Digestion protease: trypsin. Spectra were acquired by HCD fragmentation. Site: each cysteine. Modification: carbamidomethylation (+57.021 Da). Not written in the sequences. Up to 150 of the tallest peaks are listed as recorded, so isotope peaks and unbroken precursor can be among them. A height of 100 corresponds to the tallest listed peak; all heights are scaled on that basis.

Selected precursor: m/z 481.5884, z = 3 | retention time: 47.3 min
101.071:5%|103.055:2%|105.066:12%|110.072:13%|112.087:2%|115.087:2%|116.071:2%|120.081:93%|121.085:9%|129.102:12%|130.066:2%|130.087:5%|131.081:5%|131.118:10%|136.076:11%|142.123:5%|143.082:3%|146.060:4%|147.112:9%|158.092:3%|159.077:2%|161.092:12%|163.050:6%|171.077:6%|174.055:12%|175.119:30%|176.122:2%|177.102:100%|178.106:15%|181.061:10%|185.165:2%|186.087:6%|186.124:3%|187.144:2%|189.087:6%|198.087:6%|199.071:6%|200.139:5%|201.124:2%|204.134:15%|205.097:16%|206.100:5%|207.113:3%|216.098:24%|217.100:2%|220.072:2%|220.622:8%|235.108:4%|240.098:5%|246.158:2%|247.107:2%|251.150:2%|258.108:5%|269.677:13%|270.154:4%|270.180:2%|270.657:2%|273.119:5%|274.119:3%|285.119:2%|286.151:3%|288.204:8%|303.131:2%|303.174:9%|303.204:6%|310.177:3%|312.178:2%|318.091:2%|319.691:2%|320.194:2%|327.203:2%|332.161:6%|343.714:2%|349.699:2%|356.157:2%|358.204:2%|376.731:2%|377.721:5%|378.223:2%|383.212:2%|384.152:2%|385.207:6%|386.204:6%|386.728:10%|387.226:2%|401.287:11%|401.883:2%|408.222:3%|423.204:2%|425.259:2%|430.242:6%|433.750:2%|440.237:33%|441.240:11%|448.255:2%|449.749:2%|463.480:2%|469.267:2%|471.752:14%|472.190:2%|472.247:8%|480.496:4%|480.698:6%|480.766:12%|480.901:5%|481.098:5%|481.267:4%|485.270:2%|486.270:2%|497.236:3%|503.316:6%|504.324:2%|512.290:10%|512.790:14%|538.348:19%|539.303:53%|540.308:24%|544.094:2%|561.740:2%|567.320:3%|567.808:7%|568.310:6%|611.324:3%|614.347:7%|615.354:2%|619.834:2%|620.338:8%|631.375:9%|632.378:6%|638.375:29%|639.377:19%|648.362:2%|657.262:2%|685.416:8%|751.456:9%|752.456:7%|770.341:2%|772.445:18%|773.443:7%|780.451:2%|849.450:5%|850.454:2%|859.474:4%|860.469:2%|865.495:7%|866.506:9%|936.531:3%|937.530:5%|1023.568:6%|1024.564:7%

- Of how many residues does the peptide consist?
  13 residues in total.

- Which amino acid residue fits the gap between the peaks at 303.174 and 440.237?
  It works out to 137.063, which fits histidine (H) (residue mass 137.059).

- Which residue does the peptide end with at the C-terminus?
  That is arginine (R).

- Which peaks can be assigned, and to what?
  101.071 immonium Q | 110.072 immonium H | 112.087 immonium R-NH3 | 120.081 immonium F | 121.085 immonium F iso1 | 131.081 internal SA-CO | 158.092 y1-NH3 | 159.077 internal SA | 175.119 y1 | 176.122 y1 iso1 | 177.102 a2 | 178.106 a2 iso1 | 186.087 internal AN | 198.087 internal SQ-H2O | 205.097 b2 | 206.100 b2 iso1 | 207.113 internal FS-CO | 216.098 internal SQ | 217.100 internal SQ iso1 | 220.622 y3 2+ | 235.108 internal FS | 270.154 y4 2+ | 270.657 y4 2+ iso1 | 273.119 internal SAN | 274.119 b3-H2O | 285.119 internal SQS-H2O | 286.151 y2-NH3 | 303.131 internal SQS | 303.174 y2 | 319.691 y5 2+ | 327.203 internal NLV | 386.204 internal SANL | 423.204 y3-NH3 | 440.237 y3 | 441.240 y3 iso1 | 512.290 y9 2+ | 539.303 y4 | 540.308 y4 iso1 | 567.320 y10-H2O 2+ | 567.808 y10-NH3 2+ | 568.310 y10-NH3 2+ iso1 | 611.324 y11-NH3 2+ | 619.834 y11 2+ | 638.375 y5 | 639.377 y5 iso1 | 751.456 y6 | 752.456 y6 iso1 | 865.495 y7 | 936.531 y8 | 1023.568 y9 | 1024.564 y9 iso1

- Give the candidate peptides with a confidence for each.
  GFSQSANLVVHQR (very high, 99%)

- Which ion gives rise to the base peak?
  m/z 177.102 represents a2, namely the first 2 residues (GF), charge 1+, minus CO.

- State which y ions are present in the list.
  y1, y2, y3, y4, y5, y6, y7, y8, y9 and y11.